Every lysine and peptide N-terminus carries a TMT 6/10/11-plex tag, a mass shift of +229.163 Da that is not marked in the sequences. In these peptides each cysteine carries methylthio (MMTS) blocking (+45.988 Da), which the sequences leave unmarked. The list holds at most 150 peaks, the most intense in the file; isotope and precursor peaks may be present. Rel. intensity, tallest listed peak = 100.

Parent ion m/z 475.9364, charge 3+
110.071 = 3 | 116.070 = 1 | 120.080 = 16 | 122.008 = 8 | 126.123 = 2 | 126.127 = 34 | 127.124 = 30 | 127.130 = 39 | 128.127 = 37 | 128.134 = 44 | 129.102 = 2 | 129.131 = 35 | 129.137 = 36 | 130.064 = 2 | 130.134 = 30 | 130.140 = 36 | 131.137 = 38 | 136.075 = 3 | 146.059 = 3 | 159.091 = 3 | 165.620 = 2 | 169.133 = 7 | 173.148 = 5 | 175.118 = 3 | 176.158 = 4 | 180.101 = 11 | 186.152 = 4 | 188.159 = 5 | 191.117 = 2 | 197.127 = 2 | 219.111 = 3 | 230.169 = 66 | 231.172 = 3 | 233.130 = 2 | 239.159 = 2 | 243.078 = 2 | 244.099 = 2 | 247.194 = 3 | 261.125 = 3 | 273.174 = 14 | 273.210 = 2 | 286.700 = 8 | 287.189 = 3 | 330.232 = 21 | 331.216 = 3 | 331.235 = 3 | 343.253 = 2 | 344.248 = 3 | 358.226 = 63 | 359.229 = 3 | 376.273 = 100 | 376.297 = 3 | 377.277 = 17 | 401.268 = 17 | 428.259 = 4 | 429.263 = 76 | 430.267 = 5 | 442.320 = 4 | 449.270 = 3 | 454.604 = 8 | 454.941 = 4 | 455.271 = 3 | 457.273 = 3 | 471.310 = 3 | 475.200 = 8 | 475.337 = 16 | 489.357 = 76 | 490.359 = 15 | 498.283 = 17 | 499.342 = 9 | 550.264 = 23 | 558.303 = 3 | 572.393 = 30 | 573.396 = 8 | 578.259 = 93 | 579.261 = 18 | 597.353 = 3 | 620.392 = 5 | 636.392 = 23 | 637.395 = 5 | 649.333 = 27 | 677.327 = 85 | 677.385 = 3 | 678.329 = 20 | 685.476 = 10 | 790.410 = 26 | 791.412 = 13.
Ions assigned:
reporter ion	126.12
reporter ion	126.13
reporter ion	127.12
reporter ion	127.13
reporter ion	128.13
reporter ion	128.13
reporter ion	129.13
reporter ion	129.14
reporter ion	130.13
reporter ion	130.14
reporter ion	131.14
intact tag	230.17
intact tag isotope	231.17
LM[Oxidation]-CO internal	233.13
LM[Oxidation] internal	261.13
a1	330.23
a1 isotope	331.24
b1	358.23
b1 isotope	359.23
y1	376.27
y1 isotope	377.28
a2	401.27
b2	429.26
b2 isotope	430.27
precursor-CH4SO³⁺	454.60
precursor-CH4SO³⁺ isotope	454.94
precursor-CH4SO³⁺ 2nd isotope	455.27
y2	489.36
y2 isotope	490.36
a3	550.26
y3-CH4SO	572.39
y3-CH4SO isotope	573.40
b3	578.26
b3 isotope	579.26
y3	636.39
y3 isotope	637.40
a4	649.33
b4	677.33
b4 isotope	678.33
y4-CH4SO	685.48
b5	790.41
b5 isotope	791.41
Peptide call: QACVLM[Oxidation]IK [99%]
Error: -6.0 ppm; Matched intensity: 85%; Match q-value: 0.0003; Stretches of unproven order: none

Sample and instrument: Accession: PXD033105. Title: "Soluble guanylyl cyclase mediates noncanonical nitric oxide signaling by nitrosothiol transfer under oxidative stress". Organisms in this study: Mus musculus and Rattus norvegicus. Protease for the digest: trypsin. Analysis was carried out on Q Exactive HF.